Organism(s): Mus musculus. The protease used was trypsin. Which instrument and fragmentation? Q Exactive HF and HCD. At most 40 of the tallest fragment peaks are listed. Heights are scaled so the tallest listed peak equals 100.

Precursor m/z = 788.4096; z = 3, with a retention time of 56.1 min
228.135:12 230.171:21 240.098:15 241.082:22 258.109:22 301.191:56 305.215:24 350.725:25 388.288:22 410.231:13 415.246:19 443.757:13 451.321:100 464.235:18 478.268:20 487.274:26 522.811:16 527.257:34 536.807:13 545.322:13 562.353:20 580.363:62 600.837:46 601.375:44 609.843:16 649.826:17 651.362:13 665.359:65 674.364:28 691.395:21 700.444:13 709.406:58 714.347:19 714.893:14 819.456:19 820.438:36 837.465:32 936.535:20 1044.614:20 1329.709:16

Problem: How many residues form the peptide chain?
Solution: The peptide has 15 residues.

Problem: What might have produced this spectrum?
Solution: (tmtpro)-RGT(ph)VEGSVQEVQEEK(tmtpro)
ID confidence: confident, 99%

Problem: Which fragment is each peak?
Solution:
451.321: y1
580.363: y2
709.406: y3
837.465: y4
936.535: y5
464.235: b5++
649.826: b9++
714.347: b10++
562.353: y2-H2O
691.395: y3-H2O
819.456: y4-H2O
820.438: y4-NH3
410.231: y4-H2O++
601.375: b3-H3PO4
301.191: b3-H3PO4++
700.444: b4-H3PO4
350.725: b4-H3PO4++
415.246: b5-H3PO4++
443.757: b6-H3PO4++
487.274: b7-H3PO4++
527.257: b7-H2O++
536.807: b8-H3PO4++
600.837: b9-H3PO4++
1329.709: b10-H3PO4
665.359: b10-H3PO4++
714.893: b11-H3PO4++
228.135: int. VQ
240.098: int. QE-H2O
258.109: int. QE
305.215: tag ion